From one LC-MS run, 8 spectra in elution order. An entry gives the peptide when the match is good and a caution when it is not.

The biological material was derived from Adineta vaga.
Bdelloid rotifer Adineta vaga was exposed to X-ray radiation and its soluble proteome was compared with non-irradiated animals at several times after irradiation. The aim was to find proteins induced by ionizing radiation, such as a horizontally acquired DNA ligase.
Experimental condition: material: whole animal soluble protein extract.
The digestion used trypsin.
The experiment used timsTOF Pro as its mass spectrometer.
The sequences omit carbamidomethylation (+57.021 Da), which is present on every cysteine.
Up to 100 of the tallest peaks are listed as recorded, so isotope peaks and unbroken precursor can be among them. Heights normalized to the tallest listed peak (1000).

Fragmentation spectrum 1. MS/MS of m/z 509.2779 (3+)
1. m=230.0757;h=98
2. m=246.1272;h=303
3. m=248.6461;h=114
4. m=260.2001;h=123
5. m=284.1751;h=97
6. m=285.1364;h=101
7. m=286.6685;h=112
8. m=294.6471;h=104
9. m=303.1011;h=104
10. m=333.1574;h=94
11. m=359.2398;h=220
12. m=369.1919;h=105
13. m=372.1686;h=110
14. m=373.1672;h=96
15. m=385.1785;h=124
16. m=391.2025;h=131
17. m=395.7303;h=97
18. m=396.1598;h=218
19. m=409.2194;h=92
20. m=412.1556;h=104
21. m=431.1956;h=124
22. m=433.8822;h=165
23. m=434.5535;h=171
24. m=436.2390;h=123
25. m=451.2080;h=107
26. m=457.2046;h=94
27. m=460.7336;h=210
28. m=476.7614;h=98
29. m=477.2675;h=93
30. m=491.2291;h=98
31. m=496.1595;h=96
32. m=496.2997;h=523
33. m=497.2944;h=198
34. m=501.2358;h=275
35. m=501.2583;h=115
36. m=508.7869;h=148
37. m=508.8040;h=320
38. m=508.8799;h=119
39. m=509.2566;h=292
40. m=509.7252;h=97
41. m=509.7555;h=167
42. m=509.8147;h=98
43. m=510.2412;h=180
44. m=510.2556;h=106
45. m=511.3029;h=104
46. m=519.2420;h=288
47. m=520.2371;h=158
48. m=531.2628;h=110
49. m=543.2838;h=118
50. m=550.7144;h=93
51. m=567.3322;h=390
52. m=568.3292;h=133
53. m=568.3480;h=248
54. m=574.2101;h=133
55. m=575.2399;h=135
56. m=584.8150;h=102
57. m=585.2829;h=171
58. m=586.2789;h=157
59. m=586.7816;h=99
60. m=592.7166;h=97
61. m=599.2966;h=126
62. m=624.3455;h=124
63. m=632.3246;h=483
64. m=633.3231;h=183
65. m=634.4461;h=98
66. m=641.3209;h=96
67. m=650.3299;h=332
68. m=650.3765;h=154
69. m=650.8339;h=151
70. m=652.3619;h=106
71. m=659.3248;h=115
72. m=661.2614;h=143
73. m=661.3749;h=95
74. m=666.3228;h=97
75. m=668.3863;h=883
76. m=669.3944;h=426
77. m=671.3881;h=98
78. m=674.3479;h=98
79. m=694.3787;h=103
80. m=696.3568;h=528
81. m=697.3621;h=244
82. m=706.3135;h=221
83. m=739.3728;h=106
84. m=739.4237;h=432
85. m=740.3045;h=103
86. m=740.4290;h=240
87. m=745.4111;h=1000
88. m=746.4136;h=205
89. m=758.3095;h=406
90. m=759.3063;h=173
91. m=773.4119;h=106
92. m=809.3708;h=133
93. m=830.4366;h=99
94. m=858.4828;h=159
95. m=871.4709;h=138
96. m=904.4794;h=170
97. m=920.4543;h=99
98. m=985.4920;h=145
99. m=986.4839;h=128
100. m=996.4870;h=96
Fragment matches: 284.18 is y_5²⁺, 359.24 is y_3, 496.30 is y_4, 567.33 is y_5, 586.28 is y_11²⁺, 586.78 is y_11²⁺ iso1, 641.32 is y_12-H2O²⁺, 650.33 is y_12²⁺, 650.38 is y_6-H2O, 650.83 is y_12²⁺ iso1, 668.39 is y_6, 669.39 is y_6 iso1, 739.42 is y_7, 740.43 is y_7 iso1, 985.49 is y_9
Best match: LLKDADMATAHALR
Conf.: 0.98
Other candidates: none

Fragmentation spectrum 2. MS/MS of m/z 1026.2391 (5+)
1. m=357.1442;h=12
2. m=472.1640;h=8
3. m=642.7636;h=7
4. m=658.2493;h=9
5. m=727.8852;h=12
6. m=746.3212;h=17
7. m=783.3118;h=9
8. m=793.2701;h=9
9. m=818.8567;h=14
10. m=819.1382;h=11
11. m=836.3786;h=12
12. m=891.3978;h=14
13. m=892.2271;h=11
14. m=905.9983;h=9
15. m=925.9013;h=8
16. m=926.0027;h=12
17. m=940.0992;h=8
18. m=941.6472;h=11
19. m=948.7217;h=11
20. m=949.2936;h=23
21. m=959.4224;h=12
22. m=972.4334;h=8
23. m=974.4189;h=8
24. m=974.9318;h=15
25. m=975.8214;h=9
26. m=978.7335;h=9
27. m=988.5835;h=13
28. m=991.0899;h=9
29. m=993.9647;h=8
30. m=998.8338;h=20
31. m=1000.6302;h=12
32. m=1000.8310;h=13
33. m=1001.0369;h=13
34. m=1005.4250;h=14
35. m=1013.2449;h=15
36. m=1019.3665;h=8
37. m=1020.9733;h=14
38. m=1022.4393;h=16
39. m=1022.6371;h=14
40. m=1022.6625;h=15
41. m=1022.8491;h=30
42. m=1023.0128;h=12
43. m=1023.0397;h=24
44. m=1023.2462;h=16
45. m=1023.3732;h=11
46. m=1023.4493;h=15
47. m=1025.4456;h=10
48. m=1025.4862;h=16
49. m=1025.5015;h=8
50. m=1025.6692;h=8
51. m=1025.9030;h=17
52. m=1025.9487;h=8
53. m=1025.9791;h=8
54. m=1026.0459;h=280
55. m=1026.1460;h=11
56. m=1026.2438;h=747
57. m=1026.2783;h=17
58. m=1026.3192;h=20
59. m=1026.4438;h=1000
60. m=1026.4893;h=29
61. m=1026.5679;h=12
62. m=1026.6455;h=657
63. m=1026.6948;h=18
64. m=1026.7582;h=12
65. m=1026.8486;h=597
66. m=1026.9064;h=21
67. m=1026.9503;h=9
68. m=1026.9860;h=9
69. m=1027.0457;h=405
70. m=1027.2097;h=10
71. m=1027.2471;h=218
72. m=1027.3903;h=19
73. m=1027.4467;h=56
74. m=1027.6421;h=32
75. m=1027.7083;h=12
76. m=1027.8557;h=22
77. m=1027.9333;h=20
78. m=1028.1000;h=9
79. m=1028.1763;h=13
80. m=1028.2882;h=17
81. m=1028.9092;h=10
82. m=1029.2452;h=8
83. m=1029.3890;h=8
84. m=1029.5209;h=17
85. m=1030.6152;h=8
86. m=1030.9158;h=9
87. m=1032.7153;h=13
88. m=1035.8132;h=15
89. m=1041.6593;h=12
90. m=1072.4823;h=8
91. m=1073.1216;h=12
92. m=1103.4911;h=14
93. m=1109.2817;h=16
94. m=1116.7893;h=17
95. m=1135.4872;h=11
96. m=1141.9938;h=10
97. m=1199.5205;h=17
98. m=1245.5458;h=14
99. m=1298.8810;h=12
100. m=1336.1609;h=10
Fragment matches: -
Best match: no reliable match

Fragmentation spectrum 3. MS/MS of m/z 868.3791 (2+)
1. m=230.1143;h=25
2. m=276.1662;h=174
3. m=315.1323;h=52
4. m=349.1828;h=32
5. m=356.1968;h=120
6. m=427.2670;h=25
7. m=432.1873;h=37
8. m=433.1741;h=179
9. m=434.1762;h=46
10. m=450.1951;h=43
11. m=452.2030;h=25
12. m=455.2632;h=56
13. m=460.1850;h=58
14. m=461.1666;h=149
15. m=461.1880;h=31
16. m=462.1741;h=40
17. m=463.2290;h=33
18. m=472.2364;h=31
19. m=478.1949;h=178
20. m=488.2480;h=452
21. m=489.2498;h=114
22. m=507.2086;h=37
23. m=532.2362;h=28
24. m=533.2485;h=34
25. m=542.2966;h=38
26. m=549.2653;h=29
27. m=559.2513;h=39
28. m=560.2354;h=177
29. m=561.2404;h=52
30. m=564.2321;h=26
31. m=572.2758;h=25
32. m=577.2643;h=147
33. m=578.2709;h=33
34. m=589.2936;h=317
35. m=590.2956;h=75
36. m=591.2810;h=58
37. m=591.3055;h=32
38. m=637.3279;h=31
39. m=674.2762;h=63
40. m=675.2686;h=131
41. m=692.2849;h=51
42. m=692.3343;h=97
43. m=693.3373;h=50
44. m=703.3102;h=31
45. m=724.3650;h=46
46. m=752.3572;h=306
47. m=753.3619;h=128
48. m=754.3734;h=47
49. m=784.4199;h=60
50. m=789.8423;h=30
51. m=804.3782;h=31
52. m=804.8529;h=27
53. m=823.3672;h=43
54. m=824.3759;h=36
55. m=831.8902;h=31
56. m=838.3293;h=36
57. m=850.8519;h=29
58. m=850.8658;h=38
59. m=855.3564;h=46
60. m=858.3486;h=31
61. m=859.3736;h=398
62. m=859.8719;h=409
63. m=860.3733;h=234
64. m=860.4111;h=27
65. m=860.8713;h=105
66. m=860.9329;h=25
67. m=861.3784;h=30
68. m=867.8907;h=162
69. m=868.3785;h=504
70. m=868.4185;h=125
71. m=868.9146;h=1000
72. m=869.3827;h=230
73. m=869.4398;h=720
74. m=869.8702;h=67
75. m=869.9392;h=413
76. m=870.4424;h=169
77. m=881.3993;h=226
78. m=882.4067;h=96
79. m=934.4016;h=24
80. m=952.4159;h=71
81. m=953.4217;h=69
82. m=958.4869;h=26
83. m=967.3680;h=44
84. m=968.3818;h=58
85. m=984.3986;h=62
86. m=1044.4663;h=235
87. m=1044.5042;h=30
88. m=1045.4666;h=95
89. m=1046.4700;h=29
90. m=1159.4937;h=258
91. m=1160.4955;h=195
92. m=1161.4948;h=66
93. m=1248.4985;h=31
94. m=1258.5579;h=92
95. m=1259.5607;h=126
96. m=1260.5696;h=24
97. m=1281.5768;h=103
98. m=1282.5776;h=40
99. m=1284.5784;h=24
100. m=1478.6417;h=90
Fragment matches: 549.27 is a_6, 559.25 is b_6-H2O, 577.26 is b_6, 578.27 is b_6 iso1, 674.28 is b_7-H2O, 692.28 is b_7, 752.36 is y_6, 753.36 is y_6 iso1, 855.36 is b_8, 859.37 is precursor-H2O²⁺, 859.87 is precursor-H2O²⁺ iso1, 860.37 is precursor-H2O²⁺ iso2, 860.87 is precursor-H2O²⁺ iso3, 868.38 is precursor²⁺, 881.40 is y_7, 882.41 is y_7 iso1, 984.40 is b_9, 1044.47 is y_8, 1045.47 is y_8 iso1, 1046.47 is y_8 iso2, 1159.49 is y_9, 1160.50 is y_9 iso1, 1161.49 is y_9 iso2
Best match: GIDGSFDYENNFTEK
Conf.: 0.70
Other candidates: none

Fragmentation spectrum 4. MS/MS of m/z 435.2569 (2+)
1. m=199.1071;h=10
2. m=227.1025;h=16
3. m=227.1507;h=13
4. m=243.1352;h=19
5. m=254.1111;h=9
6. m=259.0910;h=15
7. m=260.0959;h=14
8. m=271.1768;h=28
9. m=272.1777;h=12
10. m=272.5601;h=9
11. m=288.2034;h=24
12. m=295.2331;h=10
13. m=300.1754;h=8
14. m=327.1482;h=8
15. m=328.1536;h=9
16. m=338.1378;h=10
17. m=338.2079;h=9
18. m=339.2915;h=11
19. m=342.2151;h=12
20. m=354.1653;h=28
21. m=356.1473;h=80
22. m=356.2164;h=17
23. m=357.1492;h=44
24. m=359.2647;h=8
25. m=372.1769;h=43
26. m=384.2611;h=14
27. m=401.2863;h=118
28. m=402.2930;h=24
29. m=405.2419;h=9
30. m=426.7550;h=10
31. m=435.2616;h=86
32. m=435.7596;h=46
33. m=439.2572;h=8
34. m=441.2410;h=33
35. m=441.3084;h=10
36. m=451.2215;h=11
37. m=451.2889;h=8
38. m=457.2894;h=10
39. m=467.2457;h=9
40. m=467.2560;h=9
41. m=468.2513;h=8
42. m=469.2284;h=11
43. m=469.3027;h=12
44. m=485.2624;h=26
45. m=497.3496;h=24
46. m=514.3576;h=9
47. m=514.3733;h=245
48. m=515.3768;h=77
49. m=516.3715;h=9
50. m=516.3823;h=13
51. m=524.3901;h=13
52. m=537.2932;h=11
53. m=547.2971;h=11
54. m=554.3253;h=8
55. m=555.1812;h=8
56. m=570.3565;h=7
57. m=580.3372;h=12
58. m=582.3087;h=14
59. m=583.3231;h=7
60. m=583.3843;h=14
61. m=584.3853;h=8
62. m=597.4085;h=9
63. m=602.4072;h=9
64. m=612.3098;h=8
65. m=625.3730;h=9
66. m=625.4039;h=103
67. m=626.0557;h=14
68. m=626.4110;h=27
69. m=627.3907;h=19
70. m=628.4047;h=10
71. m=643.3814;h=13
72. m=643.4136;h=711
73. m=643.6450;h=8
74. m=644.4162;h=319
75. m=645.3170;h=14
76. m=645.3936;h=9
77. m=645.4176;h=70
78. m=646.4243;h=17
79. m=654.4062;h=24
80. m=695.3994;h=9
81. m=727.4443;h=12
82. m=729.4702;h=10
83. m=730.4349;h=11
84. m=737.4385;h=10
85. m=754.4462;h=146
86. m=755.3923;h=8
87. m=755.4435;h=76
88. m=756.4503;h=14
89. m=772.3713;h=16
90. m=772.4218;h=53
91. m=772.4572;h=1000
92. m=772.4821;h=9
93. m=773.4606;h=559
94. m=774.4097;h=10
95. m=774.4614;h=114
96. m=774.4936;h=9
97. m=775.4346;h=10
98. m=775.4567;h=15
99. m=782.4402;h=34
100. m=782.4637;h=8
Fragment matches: 199.11 is a_2, 227.10 is b_2, 243.14 is int EI, 259.09 is int EE, 271.18 is y_2-NH3, 272.18 is y_2-NH3 iso1, 288.20 is y_2, 328.15 is a_3, 338.14 is b_3-H2O, 338.21 is int EII-H2O, 354.17 is int EEI-H2O, 356.15 is b_3, 356.22 is int EII, 357.15 is b_3 iso1, 372.18 is int EEI, 384.26 is y_3-NH3, 401.29 is y_3, 402.29 is y_3 iso1, 435.26 is precursor²⁺, 435.76 is precursor²⁺ iso1, 451.22 is b_4-H2O, 469.23 is b_4, 469.30 is int EIIL, 485.26 is int EEII, 497.35 is y_4-NH3, 514.37 is y_4, 515.38 is y_4 iso1, 516.38 is y_4 iso2, 582.31 is b_5, 625.40 is y_5-H2O, 626.41 is y_5-H2O iso1, 643.41 is y_5, 644.42 is y_5 iso1, 645.42 is y_5 iso2, 646.42 is y_5 iso3, 695.40 is b_6, 754.45 is y_6-H2O, 755.44 is y_6-H2O iso1, 756.45 is y_6-H2O iso2, 772.46 is y_6, 773.46 is y_6 iso1, 774.46 is y_6 iso2
Best match: PEEIILR
Conf.: 0.55
Other candidates: EPEIILR (0.10)
The peaks leave doubt about the order of one residue pair.

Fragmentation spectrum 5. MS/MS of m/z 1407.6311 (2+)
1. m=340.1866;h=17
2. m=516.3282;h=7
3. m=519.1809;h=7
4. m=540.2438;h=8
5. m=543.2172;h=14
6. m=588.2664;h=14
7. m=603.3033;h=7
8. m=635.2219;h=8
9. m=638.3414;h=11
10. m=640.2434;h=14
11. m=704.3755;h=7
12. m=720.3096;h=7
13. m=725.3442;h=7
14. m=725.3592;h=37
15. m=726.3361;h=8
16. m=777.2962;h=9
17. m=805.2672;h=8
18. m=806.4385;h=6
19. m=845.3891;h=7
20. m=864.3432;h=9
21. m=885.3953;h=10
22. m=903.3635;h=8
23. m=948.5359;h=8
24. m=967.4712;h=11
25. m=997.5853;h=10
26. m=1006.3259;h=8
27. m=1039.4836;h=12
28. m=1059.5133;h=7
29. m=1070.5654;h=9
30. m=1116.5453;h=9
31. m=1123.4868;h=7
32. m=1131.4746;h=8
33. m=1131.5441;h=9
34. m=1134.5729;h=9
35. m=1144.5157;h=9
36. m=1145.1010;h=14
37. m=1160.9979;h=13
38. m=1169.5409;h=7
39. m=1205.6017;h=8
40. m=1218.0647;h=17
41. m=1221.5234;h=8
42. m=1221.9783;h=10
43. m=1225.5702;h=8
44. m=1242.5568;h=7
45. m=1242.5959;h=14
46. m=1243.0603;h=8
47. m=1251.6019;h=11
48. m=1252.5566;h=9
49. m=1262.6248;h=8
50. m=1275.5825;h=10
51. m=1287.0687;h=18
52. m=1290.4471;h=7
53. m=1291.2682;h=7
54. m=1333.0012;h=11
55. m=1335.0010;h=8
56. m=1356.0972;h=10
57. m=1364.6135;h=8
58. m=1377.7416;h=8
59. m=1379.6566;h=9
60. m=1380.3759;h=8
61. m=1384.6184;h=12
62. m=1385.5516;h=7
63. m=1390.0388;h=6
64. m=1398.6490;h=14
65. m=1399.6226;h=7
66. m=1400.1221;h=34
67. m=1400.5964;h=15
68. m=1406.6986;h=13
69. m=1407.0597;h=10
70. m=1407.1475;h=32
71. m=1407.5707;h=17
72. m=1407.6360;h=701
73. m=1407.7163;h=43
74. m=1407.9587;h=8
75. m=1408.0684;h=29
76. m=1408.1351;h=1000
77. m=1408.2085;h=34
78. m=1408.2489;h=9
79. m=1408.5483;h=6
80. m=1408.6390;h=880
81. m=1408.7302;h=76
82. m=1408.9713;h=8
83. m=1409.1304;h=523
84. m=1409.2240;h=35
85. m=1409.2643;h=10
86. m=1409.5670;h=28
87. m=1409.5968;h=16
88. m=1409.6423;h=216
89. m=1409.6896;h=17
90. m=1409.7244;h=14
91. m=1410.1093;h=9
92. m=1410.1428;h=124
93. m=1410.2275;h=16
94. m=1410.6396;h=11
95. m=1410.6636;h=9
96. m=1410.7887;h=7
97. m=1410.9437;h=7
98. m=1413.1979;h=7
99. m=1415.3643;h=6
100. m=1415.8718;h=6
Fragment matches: -
Best match: no reliable match

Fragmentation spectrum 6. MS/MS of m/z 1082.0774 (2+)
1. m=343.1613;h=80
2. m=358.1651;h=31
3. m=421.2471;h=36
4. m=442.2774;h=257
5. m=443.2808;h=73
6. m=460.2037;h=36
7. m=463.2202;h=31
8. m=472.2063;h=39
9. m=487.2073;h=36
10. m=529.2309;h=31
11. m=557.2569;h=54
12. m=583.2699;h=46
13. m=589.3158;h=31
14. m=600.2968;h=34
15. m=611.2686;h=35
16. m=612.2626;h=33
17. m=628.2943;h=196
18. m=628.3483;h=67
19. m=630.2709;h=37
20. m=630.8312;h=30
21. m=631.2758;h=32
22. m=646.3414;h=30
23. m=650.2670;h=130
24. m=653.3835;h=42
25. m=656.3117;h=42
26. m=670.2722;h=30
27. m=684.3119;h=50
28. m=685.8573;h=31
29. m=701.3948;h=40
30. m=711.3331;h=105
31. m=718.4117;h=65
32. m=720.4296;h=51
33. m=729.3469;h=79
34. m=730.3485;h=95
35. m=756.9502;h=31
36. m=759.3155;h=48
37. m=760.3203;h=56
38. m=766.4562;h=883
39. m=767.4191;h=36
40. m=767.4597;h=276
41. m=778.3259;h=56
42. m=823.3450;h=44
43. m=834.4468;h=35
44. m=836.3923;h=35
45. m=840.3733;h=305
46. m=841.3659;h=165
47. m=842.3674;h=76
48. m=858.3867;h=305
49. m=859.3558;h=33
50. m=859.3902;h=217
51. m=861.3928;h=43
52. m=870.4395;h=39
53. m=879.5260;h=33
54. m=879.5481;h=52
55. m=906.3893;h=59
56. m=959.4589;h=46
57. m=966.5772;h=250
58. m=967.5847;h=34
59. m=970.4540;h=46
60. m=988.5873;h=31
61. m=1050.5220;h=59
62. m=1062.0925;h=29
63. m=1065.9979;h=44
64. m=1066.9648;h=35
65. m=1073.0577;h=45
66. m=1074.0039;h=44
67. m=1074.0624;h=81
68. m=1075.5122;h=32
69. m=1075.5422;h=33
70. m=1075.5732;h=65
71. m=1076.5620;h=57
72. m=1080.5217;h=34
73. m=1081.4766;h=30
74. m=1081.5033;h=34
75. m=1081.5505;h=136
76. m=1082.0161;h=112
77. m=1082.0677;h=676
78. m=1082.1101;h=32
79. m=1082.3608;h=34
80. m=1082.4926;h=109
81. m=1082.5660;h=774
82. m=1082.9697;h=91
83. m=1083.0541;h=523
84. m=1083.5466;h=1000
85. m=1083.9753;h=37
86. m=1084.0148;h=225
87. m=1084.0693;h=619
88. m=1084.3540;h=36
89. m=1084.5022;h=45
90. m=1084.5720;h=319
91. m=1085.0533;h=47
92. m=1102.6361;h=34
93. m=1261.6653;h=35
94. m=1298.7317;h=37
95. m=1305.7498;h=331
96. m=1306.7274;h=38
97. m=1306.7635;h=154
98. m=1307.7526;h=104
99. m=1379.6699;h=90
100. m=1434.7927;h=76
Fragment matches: -
Best match: no reliable match

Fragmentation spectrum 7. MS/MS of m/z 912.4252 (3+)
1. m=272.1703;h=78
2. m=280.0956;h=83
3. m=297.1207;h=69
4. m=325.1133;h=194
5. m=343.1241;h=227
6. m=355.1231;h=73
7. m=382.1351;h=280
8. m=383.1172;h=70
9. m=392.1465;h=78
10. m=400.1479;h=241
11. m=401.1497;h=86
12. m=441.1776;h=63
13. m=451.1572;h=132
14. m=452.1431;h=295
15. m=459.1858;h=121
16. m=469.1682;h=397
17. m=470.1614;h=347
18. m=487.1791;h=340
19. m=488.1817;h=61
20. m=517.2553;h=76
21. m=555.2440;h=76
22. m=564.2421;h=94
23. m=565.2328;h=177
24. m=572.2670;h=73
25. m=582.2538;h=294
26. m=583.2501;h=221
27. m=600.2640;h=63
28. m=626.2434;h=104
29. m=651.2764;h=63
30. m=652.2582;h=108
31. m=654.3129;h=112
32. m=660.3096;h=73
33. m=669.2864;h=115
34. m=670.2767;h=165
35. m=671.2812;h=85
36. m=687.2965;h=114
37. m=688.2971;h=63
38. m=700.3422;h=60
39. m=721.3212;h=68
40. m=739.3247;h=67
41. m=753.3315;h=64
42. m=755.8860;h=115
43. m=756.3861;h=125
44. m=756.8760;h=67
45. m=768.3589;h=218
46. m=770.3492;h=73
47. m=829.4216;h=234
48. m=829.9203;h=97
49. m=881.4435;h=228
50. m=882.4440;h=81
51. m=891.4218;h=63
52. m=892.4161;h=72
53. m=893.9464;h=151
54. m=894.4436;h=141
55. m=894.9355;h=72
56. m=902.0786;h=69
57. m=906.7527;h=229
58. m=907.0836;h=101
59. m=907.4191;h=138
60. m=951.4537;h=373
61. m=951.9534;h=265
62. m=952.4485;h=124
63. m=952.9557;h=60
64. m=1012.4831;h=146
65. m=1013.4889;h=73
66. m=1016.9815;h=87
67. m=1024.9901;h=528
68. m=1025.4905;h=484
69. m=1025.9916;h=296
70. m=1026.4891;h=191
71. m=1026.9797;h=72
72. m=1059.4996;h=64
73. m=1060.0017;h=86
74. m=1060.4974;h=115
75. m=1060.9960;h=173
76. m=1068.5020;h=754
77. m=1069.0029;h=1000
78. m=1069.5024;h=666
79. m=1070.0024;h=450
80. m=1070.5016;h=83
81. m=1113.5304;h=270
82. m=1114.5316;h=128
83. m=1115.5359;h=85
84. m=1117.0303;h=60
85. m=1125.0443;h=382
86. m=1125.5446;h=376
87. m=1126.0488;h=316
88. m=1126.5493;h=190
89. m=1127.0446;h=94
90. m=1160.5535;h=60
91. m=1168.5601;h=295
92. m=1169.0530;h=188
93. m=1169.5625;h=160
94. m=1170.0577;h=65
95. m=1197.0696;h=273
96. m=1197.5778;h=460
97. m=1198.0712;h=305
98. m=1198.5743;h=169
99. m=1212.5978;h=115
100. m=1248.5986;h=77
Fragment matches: -
Best match: unknown

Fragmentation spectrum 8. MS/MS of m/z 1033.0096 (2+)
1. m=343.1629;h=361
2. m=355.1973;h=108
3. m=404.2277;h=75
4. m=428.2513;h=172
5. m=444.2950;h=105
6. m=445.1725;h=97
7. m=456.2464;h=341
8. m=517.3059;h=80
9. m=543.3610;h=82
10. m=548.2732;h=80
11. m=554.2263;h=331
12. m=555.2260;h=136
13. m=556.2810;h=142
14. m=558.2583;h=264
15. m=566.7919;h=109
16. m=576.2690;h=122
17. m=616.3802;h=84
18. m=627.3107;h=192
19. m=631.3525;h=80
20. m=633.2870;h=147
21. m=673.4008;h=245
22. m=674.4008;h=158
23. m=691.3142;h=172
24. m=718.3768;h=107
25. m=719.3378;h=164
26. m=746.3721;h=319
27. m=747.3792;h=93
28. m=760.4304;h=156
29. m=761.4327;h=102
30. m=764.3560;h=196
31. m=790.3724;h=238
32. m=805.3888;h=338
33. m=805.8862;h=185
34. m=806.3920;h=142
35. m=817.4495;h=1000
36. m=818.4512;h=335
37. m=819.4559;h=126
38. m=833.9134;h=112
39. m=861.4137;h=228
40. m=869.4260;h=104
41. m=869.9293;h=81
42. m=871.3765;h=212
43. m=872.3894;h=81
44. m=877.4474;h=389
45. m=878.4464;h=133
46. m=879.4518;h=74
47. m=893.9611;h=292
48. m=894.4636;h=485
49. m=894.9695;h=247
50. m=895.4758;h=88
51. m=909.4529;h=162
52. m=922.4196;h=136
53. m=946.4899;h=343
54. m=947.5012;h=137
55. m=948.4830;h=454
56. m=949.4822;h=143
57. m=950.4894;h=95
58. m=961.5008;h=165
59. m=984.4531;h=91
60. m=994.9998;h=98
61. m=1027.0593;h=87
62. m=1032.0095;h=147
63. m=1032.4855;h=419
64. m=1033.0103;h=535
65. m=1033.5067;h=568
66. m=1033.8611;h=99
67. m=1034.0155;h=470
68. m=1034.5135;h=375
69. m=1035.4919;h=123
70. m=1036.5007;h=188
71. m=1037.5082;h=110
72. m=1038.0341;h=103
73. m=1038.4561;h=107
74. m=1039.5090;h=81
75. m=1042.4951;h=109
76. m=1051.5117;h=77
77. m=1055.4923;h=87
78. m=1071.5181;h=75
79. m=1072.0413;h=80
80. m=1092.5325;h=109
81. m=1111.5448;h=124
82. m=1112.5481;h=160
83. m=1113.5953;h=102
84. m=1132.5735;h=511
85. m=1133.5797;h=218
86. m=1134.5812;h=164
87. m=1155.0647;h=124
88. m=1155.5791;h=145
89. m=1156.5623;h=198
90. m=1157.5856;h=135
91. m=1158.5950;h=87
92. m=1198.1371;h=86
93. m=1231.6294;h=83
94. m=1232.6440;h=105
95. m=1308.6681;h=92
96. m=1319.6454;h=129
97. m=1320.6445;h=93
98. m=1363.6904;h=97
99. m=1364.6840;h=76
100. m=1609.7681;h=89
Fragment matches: 343.16 is b_3, 428.25 is a_4, 456.25 is b_4, 691.31 is y_11-NH3²⁺, 805.39 is y_13²⁺, 805.89 is y_13²⁺ iso1, 806.39 is y_13²⁺ iso2, 871.38 is y_6, 909.45 is b_8, 984.45 is y_7, 1033.01 is precursor²⁺, 1033.51 is precursor²⁺ iso1, 1034.02 is precursor²⁺ iso2, 1034.51 is precursor²⁺ iso3, 1038.46 is y_8-NH3, 1055.49 is y_8, 1156.56 is y_9, 1363.69 is b_12-NH3, 1364.68 is b_12-NH3 iso1, 1609.77 is y_13
Best match: NLDIPNELTALWAYM[Oxidation]ER
Conf.: 0.90
Other candidates: none
Probably co-isolated: YDPSIGIYGMDFYVVLGR [z=2] - 444.30 is y_4, 543.36 is y_5, 576.27 is b_5, 633.29 is b_6, 746.37 is b_7, 1319.65 is y_11